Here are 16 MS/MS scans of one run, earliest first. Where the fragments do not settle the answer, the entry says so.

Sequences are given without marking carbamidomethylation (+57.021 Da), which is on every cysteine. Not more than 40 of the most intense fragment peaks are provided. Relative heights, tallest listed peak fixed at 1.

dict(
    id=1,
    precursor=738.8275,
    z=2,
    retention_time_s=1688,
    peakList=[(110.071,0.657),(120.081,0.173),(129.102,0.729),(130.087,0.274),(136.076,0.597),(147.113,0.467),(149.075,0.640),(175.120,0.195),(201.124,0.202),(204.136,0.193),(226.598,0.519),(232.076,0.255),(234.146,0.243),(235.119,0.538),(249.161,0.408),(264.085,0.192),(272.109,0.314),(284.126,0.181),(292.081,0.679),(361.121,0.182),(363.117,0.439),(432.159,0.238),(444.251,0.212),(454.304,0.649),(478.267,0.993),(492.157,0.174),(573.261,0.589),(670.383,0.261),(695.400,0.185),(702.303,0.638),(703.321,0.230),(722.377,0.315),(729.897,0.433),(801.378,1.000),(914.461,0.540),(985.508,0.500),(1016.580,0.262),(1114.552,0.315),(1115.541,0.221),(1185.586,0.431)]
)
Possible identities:
- MCAEAIVEGSQN(-17.03)GK [moderate]
Labelled peaks:
801.378,y8
129.102,y1-H2O
292.081,b2
702.303,y7
573.261,y6
914.461,y9
985.508,y10
147.113,y1
363.117,b3
1185.586,y12
1114.552,y11
130.087,y1-NH3
232.076,int(CA)
432.159,int(CAEA)
204.136,y2
264.085,a2
361.121,int(CAE)
284.126,y3-NH3
492.157,b4

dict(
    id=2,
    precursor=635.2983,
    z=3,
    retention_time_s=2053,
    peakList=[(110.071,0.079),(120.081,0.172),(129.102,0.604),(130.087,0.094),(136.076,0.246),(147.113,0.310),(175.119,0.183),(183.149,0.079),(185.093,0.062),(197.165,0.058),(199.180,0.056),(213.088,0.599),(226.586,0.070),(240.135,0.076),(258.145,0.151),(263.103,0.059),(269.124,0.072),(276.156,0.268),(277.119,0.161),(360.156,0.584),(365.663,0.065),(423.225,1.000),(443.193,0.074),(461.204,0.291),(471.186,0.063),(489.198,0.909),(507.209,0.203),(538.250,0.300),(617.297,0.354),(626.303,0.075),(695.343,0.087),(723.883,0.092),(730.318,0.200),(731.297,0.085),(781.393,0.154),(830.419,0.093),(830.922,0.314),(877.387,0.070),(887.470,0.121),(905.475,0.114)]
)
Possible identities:
- SGGGM(+15.99)GGPGGPGNPLQ(+0.98)FGQSK [very low]
- SGGGM(+15.99)GGPGGPGNPLQFGQ(+0.98)SK [very low]
- SGGGMGGP(+15.99)GGPGNPLQFGQ(+0.98)SK [very low]
- SGGGMGGPGGP(+15.99)GNPLQFGQ(+0.98)SK [very low]
The peaks do not settle the modification site.
Labelled peaks (top candidate):
129.102,y1-H2O
147.113,y1
120.081,Imm-F
887.470,y8-H2O
905.475,y8
130.087,y1-NH3
695.343,y6

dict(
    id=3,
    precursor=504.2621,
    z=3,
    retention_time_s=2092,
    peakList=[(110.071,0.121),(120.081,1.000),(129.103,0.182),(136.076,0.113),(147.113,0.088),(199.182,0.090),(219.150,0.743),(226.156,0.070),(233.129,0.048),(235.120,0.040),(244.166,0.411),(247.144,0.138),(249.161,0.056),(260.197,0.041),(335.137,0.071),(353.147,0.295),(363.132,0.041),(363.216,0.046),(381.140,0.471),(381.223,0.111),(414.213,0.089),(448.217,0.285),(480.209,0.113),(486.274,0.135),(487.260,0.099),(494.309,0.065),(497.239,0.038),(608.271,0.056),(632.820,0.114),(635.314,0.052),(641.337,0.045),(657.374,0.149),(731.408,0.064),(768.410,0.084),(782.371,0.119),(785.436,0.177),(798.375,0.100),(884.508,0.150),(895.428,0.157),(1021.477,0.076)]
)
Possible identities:
- VFPN(-17.03)GEVQYLHPK [moderate]
Labelled peaks:
120.081,Imm-F
219.150,a2
381.140,int(PN(-17.03)GE)
244.166,y2
129.103,y1-H2O
785.436,y6
884.508,y7
657.374,y5
247.144,b2
110.071,Imm-H
632.820,y11++
480.209,int(PN(-17.03)GEV)
136.076,Imm-Y
381.223,y3
414.213,int(YLH)
147.113,y1
768.410,y6-NH3
226.156,y2-H2O
494.309,y4
608.271,int(PN(-17.03)GEVQ)
363.216,y3-H2O
235.120,int(HP)

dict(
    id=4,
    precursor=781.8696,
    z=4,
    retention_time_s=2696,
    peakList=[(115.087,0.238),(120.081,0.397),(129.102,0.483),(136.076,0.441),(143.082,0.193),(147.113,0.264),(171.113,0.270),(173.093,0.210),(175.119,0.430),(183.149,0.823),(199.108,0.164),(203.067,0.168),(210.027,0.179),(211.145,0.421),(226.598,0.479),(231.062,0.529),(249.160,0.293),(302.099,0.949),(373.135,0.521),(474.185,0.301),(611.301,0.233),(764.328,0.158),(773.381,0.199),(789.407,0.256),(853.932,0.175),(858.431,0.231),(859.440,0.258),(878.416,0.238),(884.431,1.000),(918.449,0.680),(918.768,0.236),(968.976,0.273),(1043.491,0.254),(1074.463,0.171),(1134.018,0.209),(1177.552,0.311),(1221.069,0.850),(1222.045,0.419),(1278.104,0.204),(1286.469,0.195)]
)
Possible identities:
- DDAATPLSSSDQTQ(+0.98)ETETKEVEDTIEKR [high]
Modified residues: deamidation on Q14 | Molecular formula: C126H206N34O58 | Explained intensity: 61% | Cleavages seen: 11 of 27
Labelled peaks:
884.431,y23+++
302.099,b3
1221.069,y21++
183.149,int(PL-CO)
918.449,y15++
231.062,b2
373.135,b4
175.119,y1
211.145,int(PL)
1177.552,y20++
474.185,b5
968.976,y16++
171.113,int(TP-CO)
789.407,y13++
115.087,int(AA-CO)
173.093,int(AT)
143.082,int(AA)
853.932,y14++
203.067,a2
199.108,int(TP)

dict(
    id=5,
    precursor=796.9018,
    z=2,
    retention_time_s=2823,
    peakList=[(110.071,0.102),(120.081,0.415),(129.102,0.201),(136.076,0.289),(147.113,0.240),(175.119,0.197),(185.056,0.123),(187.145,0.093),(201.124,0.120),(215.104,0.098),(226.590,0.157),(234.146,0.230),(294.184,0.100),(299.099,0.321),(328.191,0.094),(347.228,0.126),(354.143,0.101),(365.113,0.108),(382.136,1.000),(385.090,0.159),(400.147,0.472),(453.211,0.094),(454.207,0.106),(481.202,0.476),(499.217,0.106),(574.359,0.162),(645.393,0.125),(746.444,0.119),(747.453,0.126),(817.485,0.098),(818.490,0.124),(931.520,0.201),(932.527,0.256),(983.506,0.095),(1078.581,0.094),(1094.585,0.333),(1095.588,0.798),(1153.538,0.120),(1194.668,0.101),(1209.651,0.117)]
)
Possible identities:
- SN(-17.03)NTVYNATAGGIISK [low]
- SNN(-17.03)TVYNATAGGIISK [very low]
The peaks do not settle the modification site.
Labelled peaks (top candidate):
382.136,b4-H2O
481.202,b5-H2O
400.147,b4
1094.585,y11
299.099,b3
136.076,Imm-Y
147.113,y1
234.146,y2
931.520,y10
129.102,y1-H2O
574.359,y6
347.228,y3
645.393,y7
185.056,b2
201.124,int(TV)
746.444,y8
499.217,b5
817.485,y9

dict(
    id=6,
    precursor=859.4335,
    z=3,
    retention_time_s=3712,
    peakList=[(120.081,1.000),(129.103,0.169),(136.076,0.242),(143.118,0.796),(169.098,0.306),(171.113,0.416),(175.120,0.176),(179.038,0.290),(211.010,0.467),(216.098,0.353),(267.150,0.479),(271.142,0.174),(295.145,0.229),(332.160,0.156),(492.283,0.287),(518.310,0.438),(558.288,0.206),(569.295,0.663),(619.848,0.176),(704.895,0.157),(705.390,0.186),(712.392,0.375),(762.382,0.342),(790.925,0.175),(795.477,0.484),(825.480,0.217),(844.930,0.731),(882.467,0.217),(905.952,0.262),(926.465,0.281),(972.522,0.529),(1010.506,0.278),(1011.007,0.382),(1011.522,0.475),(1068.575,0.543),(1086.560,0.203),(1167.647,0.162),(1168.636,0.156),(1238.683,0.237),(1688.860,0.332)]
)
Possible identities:
- GLAGSGNPAYPGGPFFNPLGFGKD(-18.01)EK [very low]
- GLAGSGNPAYPGGPFFNPLGFGKDE(-18.01)K [very low]
The peaks do not settle the modification site.
Labelled peaks (top candidate):
120.081,Imm-F
143.118,a2
844.930,y16++
972.522,y9
171.113,b2
1011.007,y19++ isotope
216.098,int(AGS)
762.382,y7
1688.860,y16
926.465,y17++
1010.506,y19++
136.076,Imm-Y
558.288,y5
1086.560,y10
129.103,y1-H2O
332.160,int(PAY)

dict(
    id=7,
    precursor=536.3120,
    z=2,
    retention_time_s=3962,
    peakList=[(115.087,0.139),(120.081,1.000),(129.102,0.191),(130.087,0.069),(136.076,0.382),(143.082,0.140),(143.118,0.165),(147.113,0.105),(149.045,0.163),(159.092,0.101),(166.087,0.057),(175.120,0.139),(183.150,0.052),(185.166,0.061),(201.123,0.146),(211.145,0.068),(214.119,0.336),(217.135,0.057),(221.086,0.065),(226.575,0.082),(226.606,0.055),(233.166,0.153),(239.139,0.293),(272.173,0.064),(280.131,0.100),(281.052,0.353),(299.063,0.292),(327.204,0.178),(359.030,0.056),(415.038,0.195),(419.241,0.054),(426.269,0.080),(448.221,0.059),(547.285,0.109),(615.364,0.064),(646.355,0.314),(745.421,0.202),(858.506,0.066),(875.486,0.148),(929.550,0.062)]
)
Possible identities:
- (+43.01)-VALVVVTGDR [high]
Modified residues: carbamylation on the N-terminus | Molecular formula: C46H82N14O15 | Explained intensity: 28% | Cleavages seen: 7 of 9
Labelled peaks:
214.119,b2
646.355,y6
745.421,y7
327.204,b3
143.082,b1
115.087,a1
175.120,y1
547.285,y5
426.269,b4
858.506,y8
929.550,y9
448.221,y4

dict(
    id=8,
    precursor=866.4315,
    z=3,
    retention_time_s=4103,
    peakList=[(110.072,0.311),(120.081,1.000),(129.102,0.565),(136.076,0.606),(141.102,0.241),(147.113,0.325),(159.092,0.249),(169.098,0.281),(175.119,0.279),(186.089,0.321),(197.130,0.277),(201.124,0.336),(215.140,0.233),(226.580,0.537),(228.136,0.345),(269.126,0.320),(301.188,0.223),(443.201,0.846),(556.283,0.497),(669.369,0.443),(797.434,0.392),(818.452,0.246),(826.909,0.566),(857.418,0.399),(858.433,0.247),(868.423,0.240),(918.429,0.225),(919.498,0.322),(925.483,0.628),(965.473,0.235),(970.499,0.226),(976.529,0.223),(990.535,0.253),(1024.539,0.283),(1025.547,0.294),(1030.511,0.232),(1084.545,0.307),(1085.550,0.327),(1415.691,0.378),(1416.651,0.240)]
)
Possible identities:
- GRDTLGQEINVTCEVQQLLGN(-17.03)NR [very low]
- GRDTLGQEINVTCEVQQLLGNN(-17.03)R [very low]
The peaks do not settle the modification site.
Labelled peaks (top candidate):
443.201,y4
925.483,y8
556.283,y5
669.369,y6
857.418,b8
797.434,y7
1085.550,b10 isotope
1084.545,b10
1025.547,y9 isotope
1024.539,y9
175.119,y1
970.499,b9

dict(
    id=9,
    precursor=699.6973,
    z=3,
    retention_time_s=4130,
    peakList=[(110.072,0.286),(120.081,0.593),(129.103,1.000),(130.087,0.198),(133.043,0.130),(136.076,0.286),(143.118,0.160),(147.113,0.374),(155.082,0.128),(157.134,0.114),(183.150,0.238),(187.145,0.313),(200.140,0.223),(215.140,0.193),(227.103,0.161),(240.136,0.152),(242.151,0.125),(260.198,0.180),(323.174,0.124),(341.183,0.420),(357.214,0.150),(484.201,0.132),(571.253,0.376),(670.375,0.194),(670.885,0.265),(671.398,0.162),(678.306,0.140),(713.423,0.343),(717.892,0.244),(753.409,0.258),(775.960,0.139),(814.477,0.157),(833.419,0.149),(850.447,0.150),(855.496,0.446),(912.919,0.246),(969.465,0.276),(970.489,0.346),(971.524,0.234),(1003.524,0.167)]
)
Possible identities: no reliable match

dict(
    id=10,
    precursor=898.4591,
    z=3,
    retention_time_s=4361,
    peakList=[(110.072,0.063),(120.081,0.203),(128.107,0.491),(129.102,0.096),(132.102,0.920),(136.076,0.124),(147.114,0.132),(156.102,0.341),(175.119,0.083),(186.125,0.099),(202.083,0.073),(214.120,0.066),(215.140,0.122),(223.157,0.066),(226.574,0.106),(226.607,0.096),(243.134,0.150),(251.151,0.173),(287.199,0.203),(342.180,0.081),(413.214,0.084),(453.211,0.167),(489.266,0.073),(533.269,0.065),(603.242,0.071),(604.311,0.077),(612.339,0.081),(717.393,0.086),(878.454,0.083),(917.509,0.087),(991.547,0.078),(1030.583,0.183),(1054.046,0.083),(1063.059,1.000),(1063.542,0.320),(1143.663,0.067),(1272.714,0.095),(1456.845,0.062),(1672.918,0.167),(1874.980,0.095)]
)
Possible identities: no peptide assigned

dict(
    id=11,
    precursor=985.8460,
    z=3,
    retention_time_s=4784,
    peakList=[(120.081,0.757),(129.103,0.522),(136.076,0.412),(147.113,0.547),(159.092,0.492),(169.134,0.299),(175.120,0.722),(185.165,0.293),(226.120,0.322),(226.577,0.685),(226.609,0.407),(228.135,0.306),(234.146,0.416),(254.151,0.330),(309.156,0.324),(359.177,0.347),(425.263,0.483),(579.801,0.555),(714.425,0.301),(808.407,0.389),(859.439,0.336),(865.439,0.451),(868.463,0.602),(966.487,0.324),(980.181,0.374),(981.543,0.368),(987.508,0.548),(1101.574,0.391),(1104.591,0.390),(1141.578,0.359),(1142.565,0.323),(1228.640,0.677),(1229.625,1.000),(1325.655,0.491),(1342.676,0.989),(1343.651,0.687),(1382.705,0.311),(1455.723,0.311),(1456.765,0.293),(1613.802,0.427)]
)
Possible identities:
- ERVFQQALQ(+0.98)GAIGTLNSCLSNELHLR [moderate]
Labelled peaks:
1229.625,b11
1342.676,y11
120.081,Imm-F
175.120,y1
868.463,y7
579.801,b10++
1325.655,b24-H2O++
425.263,y3
1613.802,y14
1101.574,b9
980.181,prec-NH3+++
981.543,y8
1141.578,y9
859.439,b7
1382.705,b13-NH3
1455.723,y12
228.135,int(LN)

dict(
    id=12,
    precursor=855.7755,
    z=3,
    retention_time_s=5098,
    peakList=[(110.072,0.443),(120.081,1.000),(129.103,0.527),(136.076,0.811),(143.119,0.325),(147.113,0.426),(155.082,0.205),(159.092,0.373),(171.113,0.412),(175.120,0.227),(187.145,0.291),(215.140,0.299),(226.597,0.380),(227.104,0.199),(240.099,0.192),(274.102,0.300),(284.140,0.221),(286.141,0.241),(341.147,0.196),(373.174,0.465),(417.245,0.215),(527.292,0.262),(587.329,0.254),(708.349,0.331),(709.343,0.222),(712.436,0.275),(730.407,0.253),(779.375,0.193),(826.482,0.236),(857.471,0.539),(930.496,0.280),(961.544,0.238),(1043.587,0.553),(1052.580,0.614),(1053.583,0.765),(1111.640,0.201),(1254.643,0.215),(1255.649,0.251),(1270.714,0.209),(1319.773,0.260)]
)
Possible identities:
- VSGEVPWFGIEQEYTLLQQ(+0.98)NVK [very low]
- VSGEVPWFGIEQEYTLLQ(+0.98)QNVK [very low]
- VSGEVPWFGIEQEYTLLQQN(+0.98)VK [very low]
- VSGEVPWFGIEQEYTLLQQNVK via the M+1 peak [very low]
Labelled peaks (top candidate):
120.081,Imm-F
136.076,Imm-Y
129.103,y1-H2O
373.174,b4
147.113,y1
159.092,Imm-W
274.102,int(SGE)
730.407,y6
286.141,int(GEV)
826.482,y7-NH3

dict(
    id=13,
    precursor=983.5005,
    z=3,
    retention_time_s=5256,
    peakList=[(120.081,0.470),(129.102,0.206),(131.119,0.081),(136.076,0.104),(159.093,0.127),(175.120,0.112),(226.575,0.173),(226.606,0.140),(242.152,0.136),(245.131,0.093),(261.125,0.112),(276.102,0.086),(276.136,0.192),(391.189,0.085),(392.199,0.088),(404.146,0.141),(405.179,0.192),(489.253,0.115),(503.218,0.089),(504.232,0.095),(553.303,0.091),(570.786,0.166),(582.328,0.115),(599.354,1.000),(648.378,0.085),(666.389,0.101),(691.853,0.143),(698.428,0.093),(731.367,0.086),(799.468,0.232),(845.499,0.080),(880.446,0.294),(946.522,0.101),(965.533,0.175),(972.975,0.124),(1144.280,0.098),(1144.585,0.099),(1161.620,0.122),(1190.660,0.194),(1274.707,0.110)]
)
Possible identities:
- RNPHEFVPYIEIDFPFFPEVDVLK via the M+1 peak [high]
Modified residues: none | Molecular formula: C143H203N31O37 | Explained intensity: 36% | Cleavages seen: 8 of 23
Labelled peaks:
120.081,Imm-F
880.446,b7
799.468,y7
129.102,y1-H2O
1190.660,y10
570.786,b9++
691.853,b11++
489.253,b8++
136.076,Imm-Y
946.522,y8
392.199,int(FPF)
731.367,int(PYIEID)
391.189,b6++

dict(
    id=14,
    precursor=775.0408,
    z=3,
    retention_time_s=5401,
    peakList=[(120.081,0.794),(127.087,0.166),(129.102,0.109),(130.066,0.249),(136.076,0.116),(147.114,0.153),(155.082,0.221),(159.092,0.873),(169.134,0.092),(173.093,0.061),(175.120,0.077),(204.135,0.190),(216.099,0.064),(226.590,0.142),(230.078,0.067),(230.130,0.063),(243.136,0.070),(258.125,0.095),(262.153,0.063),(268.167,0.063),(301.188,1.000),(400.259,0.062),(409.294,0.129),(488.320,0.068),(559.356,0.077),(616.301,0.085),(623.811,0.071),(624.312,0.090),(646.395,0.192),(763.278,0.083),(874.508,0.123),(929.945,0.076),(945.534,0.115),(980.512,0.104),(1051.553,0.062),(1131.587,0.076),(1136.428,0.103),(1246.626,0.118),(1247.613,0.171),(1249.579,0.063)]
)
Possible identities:
- SMN(+0.98)GGPSMPFELEAVESALISR [high]
Modified residues: deamidation on N3 | Molecular formula: C99H159N25O35S2 | Explained intensity: 28% | Cleavages seen: 9 of 21
Labelled peaks:
120.081,Imm-F
646.395,y6
874.508,y8
945.534,y9
1136.428,b11
616.301,int(PFELE)
763.278,b8
175.120,y1
559.356,y5
488.320,y4
230.078,int(N(+0.98)GG)
262.153,y2

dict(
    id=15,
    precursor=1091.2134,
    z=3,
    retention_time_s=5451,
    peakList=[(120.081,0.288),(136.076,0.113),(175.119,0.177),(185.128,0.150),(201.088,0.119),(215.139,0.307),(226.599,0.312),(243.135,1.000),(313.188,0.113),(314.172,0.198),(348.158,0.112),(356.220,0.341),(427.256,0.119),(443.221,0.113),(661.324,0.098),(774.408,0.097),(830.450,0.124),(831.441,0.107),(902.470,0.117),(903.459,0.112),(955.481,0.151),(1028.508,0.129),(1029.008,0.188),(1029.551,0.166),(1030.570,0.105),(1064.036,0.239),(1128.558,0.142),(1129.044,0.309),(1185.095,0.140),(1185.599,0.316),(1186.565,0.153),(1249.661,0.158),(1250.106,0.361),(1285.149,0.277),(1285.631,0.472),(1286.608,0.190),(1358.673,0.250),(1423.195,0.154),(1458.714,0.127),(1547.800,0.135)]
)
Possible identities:
- LELAQFAELEAFSQFSSDLDKATQNQ(+0.98)LAR [very low]
- LELAQFAELEAFSQFSSDLDKATQ(+0.98)NQLAR [very low]
- LELAQFAELEAFSQFSSDLDKATQN(+0.98)QLAR [very low]
The peaks do not settle the modification site.
Labelled peaks (top candidate):
243.135,b2
1285.631,y23++
1250.106,y22++
356.220,b3
1185.599,b21++
1129.044,y20++
215.139,a2
120.081,Imm-F
314.172,int(ELA)
1029.008,y18++
175.119,y1
1423.195,y25++
955.481,y17++
185.128,int(LA)
1128.558,y10-NH3
1547.800,y14
1458.714,y26++
201.088,int(AE)
427.256,b4
902.470,b8
313.188,int(LAQ)
443.221,y8-NH3++
348.158,int(FAE)
903.459,y16-NH3++
831.441,y7
1030.570,y9

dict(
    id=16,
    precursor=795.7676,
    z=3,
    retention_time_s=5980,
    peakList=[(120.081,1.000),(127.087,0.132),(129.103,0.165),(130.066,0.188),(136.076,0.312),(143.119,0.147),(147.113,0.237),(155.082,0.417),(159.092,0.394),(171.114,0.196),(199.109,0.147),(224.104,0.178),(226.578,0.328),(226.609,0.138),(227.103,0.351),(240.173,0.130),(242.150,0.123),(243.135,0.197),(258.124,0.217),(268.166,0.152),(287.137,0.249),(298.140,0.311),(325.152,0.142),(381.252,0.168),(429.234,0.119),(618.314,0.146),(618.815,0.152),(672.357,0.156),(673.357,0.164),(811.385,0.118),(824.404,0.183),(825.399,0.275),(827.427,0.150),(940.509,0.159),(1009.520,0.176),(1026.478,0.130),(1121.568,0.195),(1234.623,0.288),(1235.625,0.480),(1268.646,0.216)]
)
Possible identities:
- WAMLAVPGILVPEALGYGN(+0.98)WVK [very low]
Labelled peaks:
159.092,Imm-W
136.076,Imm-Y
1234.623,y11
147.113,y1
258.124,b2
824.404,y7
129.103,y1-H2O
672.357,b6

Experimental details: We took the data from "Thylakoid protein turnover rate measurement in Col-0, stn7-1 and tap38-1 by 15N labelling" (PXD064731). The sample analysed here came from Arabidopsis thaliana. The study asks how state transitions affect thylakoid protein turnover in Arabidopsis. In vivo 15N labelling was used to measure turnover rates in wild type Col-0 and in stn7-1 and tap38-1 knockout mutants, which are locked in State I and State II respectively. Only two wild-type runs, at labelling time points T0 and T1, are present here. Thylakoid proteins reduced (TCEP), alkylated (iodoacetamide), trypsin in-solution digest, C18 desalting; nano-LC (Ultimate 3000, PepMap C18) on Orbitrap Exploris 240 with a long acetonitrile gradient; 15N metabolic labelling for turnover. Sample conditions: strain: Col-0; genotype: wild type; treatment: 15N metabolic labelling. Protease for the digest: trypsin. How were the spectra acquired? On Orbitrap Exploris 240, using HCD.